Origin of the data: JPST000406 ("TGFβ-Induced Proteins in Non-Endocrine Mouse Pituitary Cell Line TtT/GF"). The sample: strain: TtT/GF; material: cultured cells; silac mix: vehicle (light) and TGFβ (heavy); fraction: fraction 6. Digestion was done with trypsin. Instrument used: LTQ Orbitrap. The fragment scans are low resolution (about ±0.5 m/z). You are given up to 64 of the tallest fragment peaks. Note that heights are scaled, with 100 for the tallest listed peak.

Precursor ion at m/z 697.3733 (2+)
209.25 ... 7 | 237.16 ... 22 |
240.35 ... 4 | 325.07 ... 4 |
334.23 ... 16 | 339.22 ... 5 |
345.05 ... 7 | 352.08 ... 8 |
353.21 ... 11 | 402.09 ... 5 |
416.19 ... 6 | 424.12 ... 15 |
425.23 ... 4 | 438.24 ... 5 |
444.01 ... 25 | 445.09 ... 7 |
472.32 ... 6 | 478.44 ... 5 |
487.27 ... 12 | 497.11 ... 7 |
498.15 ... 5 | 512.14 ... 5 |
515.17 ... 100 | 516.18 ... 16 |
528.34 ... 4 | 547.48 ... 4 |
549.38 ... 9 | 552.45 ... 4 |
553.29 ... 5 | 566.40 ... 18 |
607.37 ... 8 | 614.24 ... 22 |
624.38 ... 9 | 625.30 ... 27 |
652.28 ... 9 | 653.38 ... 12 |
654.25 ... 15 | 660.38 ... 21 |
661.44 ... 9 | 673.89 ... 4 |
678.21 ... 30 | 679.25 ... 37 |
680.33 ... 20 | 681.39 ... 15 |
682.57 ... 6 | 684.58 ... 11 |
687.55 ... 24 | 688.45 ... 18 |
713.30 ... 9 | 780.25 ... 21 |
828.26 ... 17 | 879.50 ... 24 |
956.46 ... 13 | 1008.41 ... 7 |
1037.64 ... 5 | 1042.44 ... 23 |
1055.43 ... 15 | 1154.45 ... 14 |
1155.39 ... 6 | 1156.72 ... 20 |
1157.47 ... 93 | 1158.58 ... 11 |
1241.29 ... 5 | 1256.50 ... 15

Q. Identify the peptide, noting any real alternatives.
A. HVDYVVDQVVSK[Label:13C(6)] [near certain]

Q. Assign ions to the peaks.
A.
  209.25 a2
  237.16 b2
  240.35 y2
  334.23 b3-H2O
  339.22 y3
  352.08 b3
  438.24 y4
  487.27 a4
  497.11 b4-H2O
  515.17 b4
  516.18 b4 13C
  566.40 y5
  614.24 b5
  713.30 b6
  780.25 y7
  828.26 b7
  879.50 y8
  956.46 b8
  1037.64 b9-H2O
  1042.44 y9
  1055.43 b9
  1154.45 b10
  1155.39 b10 13C
  1157.47 y10
  1158.58 y10 13C
  1256.50 y11

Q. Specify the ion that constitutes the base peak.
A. m/z 515.17 is identified as b4, representing the first 4 residues (HVDY), charge 1+.

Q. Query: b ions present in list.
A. b2, b3, b4, b5, b6, b7, b8, b9 and b10.

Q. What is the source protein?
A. DNA topoisomerase 2-beta (Top2b, Q64511), residues 334 to 345.

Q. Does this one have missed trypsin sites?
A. There are none.